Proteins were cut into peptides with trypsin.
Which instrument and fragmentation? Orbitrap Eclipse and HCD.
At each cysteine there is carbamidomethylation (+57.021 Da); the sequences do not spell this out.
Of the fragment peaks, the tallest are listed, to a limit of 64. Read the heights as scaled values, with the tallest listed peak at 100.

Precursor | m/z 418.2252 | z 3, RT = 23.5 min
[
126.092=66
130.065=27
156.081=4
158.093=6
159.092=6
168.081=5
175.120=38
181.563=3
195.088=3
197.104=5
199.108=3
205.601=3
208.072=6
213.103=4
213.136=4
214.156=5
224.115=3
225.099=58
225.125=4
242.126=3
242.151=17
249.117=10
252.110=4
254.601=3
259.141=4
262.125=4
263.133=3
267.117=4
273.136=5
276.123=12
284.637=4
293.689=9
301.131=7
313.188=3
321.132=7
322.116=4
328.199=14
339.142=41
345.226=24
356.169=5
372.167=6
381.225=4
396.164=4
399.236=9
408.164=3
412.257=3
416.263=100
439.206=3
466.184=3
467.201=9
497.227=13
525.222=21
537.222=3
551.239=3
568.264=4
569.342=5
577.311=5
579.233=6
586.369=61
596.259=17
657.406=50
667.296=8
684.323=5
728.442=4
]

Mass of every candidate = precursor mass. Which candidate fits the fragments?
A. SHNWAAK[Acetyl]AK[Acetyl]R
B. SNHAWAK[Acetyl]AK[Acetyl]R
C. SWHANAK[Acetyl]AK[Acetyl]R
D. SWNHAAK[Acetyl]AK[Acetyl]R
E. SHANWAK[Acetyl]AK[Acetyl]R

Answer A: SHNWAAK[Acetyl]AK[Acetyl]R. b and y ions matched to peaks: 12 for A, 9 for B, 8 for C, 10 for D and 9 for E.

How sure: fairly confident
Ions assigned:
175.120 y1
345.226 y2
416.263 y3
586.369 y4
293.689 y4^2+
657.406 y5
728.442 y6
225.099 b2
339.142 b3
525.222 b4
596.259 b5
667.296 b6
158.093 y1-NH3
328.199 y2-NH3
399.236 y3-NH3
569.342 y4-NH3
321.132 b3-H2O
322.116 b3-NH3
254.601 b4-NH3^2+
579.233 b5-NH3
197.104 a2
497.227 a4
568.264 a5
214.156 internal AK[Acetyl]-CO
224.115 internal HN-CO
242.151 internal AK[Acetyl]
252.110 internal HN
273.136 internal NW-CO
301.131 internal NW
313.188 internal AAK[Acetyl]
372.167 internal NWA
412.257 internal K[Acetyl]AK[Acetyl]
126.092 imm. K(ac)-NH3
159.092 imm. W